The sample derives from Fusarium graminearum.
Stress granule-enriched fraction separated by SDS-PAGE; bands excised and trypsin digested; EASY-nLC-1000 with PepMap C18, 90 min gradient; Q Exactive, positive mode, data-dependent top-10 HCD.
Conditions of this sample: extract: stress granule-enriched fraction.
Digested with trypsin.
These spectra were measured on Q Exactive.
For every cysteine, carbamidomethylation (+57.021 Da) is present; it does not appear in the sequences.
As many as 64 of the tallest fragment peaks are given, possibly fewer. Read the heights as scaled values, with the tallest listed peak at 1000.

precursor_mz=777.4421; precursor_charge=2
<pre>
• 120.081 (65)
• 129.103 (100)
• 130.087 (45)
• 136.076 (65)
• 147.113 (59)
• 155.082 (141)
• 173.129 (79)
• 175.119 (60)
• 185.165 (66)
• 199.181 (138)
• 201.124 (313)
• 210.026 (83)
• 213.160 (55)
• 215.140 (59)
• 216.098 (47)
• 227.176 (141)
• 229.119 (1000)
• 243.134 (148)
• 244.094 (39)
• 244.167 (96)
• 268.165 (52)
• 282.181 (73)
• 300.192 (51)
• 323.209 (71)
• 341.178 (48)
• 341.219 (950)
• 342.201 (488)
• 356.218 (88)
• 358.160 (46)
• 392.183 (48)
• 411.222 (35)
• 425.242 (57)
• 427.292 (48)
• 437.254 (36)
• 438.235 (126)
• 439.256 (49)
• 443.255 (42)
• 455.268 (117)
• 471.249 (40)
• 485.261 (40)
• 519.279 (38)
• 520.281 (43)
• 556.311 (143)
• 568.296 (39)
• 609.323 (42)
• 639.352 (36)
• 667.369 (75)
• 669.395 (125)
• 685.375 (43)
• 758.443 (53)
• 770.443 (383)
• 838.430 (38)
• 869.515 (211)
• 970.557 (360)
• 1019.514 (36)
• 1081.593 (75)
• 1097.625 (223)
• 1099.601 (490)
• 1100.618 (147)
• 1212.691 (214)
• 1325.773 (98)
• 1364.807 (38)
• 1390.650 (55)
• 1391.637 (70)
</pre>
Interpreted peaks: [(129.103, "y1-H2O"), (130.087, "y1-NH3"), (147.113, "y1"), (199.181, "int(LL-CO)"), (201.124, "a2"), (215.140, "int(TL)"), (216.098, "int(TN)"), (227.176, "int(LL)"), (229.119, "b2"), (243.134, "int(EL)"), (244.167, "y2"), (323.209, "y3-H2O"), (341.219, "y3"), (342.201, "b3"), (356.218, "int(ELL)"), (437.254, "y4-H2O"), (438.235, "y4-NH3"), (443.255, "int(LETV)"), (485.261, "int(ELLE)"), (556.311, "y5"), (667.369, "b6-H2O"), (669.395, "y6"), (685.375, "b6"), (770.443, "y7"), (869.515, "y8"), (970.557, "y9"), (1099.601, "y10"), (1212.691, "y11"), (1325.773, "y12")]
Leading candidate: VELLETVTLTNPPK
Certainty: 0.99
Mods: none
Elemental formula: C70H120N16O23
Precursor error: -1.0 ppm
Matched intensity: 73%
Cleavages seen: 11 of 13
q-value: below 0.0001
Protein's organism: Gibberella zeae